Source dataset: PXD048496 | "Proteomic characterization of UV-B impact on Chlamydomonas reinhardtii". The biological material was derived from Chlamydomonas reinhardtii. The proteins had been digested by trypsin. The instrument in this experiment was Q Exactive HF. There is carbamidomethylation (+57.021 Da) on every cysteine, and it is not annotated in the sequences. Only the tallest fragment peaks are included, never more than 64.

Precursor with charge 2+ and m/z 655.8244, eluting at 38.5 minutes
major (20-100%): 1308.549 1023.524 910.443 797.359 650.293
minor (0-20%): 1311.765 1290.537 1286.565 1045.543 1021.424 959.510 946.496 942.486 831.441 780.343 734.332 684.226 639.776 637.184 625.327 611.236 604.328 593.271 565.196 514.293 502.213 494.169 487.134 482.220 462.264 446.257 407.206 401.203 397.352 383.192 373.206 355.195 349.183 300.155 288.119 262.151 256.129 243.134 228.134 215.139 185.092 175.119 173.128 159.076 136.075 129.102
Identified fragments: 175.119 -> y1 | 407.206 -> y3 | 593.271 -> y5 | 650.293 -> y6 | 797.359 -> y7 | 910.443 -> y8 | 1023.524 -> y9 | 159.076 -> b2 | 288.119 -> b3 | 401.203 -> b4 | 383.192 -> b4-H2O | 373.206 -> a4 | 215.139 -> internal-EI-CO | 243.134 -> internal-EI | 300.155 -> internal-GEI
Shortlist:
1) TGEIIFGGETMR: 99%
Modifications: none
Molecular formula: C56H91N15O19S
Theoretical neutral mass: 1309.6336 Da
Matched intensity: 52%
Precursor neutral mass: 1309.634 Da
Order not shown by the fragments: T1-G2, G8-E9, T10-M11